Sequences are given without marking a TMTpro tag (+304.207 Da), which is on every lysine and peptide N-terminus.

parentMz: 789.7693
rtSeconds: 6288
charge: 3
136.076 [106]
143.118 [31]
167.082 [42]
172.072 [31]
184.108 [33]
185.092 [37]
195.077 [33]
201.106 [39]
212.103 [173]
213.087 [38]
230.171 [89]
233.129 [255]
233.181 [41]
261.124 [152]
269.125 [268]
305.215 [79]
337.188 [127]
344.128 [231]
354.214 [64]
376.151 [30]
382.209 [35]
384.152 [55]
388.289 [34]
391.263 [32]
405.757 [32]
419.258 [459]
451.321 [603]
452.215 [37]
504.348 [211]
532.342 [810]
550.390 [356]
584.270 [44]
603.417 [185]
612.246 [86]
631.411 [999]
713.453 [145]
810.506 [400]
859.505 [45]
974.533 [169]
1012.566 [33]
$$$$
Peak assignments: 451.321 is y1 +K; 550.390 is y2 +V; 713.453 is y3 +Y; 810.506 is y4 +P; 405.757 is y4++; 1012.566 is y6 +SD; 419.258 is b1 +N; 532.342 is b2 +L; 631.411 is b3 +V; 859.505 is b5 +PM; 974.533 is b6 +D; 391.263 is a1; 504.348 is a2; 603.417 is a3; 172.072 is internal-NG; 184.108 is internal-PN-CO; 185.092 is internal-DP-CO; 212.103 is internal-PN; 213.087 is internal-DP; 233.129 is internal-PY-CO; 261.124 is internal-PY; 269.125 is internal-PNG; 344.128 is internal-PMD; 376.151 is internal-DPY; 382.209 is internal-PNGL; 384.152 is internal-DPNG; 584.270 is internal-PNGLSD; 612.246 is internal-PMDPNG; 136.076 is immonium Y; 305.215 is tag ion
Best hit: NLVPMDPNGLSDPYVK (near certain)
Theoretical neutral mass: 2366.2801 Da
Precursor error: +2.5 ppm
Intensity explained: 92%
Bonds covered: 10 of 15
Order not fixed by the main ion series: P4-M5, P7-L10, S11-D12

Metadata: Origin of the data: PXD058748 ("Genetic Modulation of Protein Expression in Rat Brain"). Sample species: Rattus norvegicus. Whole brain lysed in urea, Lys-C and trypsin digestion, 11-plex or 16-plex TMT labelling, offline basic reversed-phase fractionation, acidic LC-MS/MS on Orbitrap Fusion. The sample: material: whole brain. Cleaved with trypsin. Instrument used: Orbitrap Fusion. Fragmentation used: HCD.